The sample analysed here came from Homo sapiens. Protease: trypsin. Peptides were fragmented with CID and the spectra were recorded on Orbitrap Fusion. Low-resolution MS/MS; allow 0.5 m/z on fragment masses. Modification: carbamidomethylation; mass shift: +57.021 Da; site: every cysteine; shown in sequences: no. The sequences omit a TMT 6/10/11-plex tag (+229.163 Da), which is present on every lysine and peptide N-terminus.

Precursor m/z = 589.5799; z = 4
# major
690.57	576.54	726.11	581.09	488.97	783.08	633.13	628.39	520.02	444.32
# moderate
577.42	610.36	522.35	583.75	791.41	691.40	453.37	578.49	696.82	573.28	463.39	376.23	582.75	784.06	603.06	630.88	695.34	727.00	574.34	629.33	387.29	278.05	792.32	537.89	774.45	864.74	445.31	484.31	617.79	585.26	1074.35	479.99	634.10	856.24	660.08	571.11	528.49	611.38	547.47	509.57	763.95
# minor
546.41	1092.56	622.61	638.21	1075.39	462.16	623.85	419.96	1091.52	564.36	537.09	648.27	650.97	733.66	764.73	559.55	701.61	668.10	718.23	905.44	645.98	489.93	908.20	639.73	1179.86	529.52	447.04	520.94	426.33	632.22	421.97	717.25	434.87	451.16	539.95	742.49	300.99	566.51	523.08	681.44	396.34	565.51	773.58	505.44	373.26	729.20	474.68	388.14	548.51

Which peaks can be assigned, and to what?
y7^2 = 463.39, y8^2 = 520.02, y9^2 = 576.54, y10^2 = 633.13, y11^2 = 690.57, y12^2 = 726.11, y13^2 = 783.08, y13^3 = 522.35, b2 = 444.32, b4 = 628.39, b5 = 791.41, b6 = 905.44, b6^2 = 453.37, b7^2 = 488.97, b8 = 1091.52, b9^2 = 603.06, b4-H2O = 610.36, b2+i = 445.31, b4-H2O+i = 611.38, b4+i = 629.33, b5+i = 792.32

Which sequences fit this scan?
* LTPSYNADILLSHLHYLR (prob. 0.99)